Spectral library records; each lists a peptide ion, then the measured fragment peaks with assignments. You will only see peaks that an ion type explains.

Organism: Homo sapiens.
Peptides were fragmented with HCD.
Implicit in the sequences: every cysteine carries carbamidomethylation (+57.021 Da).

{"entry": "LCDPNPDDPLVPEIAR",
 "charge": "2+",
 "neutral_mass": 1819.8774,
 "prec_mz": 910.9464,
 "ms2": [[102.055, 5, "imm. E"], [133.043, 2, "imm. C(cam)"], [158.093, 2, "y1-NH3+"], [175.119, 22, "y1+"], [183.149, 6, "int. PL-CO"], [184.108, 7, "int. PN-CO"], [185.093, 7, "int. DP-CO"], [211.144, 6, "int. PL"], [212.103, 37, "int. PN"], [213.087, 10, "int. DP"], [215.139, 8, "int. EI-CO"], [227.102, 8, "int. PE"], [243.135, 5, "int. EI"], [246.127, 4, "a2+"], [246.155, 8, "y2+"], [274.122, 13, "b2+"], [276.065, 17, "int. CD"], [310.213, 4, "int. PLV"], [326.171, 2, "int. DPL"], [327.130, 10, "int. DPN"], [359.240, 10, "y3+"], [389.148, 24, "b3+"], [442.155, 4, "int. NPDD"], [487.158, 4, "int. CDPN"], [538.249, 4, "int. PDDPL"], [539.206, 15, "int. PNPDD"], [568.306, 4, "y5-NH3+"], [583.214, 4, "b5-NH3+"], [585.335, 100, "y5+"], [600.241, 5, "b5+"], [611.333, 8, "y11++"], [637.316, 5, "int. PDDPLV"], [684.407, 10, "y6+"], [797.483, 5, "y7+"], [894.540, 92, "y8+"], [1009.568, 13, "y9+"], [1221.647, 43, "y11+"], [1236.548, 4, "b11+"], [1432.736, 13, "y13+"]]}
Confidence in the match: secure, 99%